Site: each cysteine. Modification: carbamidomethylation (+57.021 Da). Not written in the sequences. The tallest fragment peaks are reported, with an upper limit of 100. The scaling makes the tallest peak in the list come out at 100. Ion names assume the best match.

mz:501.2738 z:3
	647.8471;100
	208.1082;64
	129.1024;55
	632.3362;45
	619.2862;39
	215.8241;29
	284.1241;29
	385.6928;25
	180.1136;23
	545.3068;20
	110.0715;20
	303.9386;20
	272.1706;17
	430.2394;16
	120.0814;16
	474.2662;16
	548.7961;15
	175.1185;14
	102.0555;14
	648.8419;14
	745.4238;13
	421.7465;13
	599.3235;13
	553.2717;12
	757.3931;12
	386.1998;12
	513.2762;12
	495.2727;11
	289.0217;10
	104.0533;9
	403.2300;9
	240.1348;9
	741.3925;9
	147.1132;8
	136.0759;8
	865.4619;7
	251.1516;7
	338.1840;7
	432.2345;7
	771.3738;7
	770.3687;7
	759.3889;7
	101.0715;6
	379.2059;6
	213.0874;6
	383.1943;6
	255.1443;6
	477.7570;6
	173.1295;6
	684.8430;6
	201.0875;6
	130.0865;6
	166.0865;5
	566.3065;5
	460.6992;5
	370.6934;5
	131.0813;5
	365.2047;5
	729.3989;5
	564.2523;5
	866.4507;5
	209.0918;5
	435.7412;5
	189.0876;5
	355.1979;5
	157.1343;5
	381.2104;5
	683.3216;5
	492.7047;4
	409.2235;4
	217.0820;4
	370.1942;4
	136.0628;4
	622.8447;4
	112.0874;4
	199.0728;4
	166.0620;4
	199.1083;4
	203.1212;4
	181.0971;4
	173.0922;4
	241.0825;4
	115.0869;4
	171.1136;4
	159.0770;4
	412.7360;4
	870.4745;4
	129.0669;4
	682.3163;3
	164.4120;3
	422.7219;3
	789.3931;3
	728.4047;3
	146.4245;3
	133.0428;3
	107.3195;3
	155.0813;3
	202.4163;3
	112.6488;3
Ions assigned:
  175.12 y1
  403.23 y3
  474.27 y4
  545.31 y5
  632.34 y6
  745.42 y7
  757.39 b6
  379.21 b6^2
  870.47 b7
  435.74 b7^2
  386.20 y3-NH3
  728.40 y7-NH3
  370.19 b6-H2O^2
  370.69 b6-NH3^2
  729.40 a6
  495.27 precursor-H2O^3
  101.07 imm. Q
  102.06 imm. E
  112.09 imm. R-NH3
Candidate sequences:
#1 RKQQSEISAAVER, probability 0.99
Modified residues: none
Intensity explained: 20%
Organism: Mus musculus
Neutral mass: 1500.800 Da

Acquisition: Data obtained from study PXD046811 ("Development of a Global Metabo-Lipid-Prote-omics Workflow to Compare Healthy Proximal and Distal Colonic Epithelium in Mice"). This one is from Mus musculus. Experimental condition: genotype: wild type; health: healthy. Enzymatic digestion was performed using trypsin. The peptide ions were fragmented by HCD; the mass spectrometer was Q Exactive HF-X.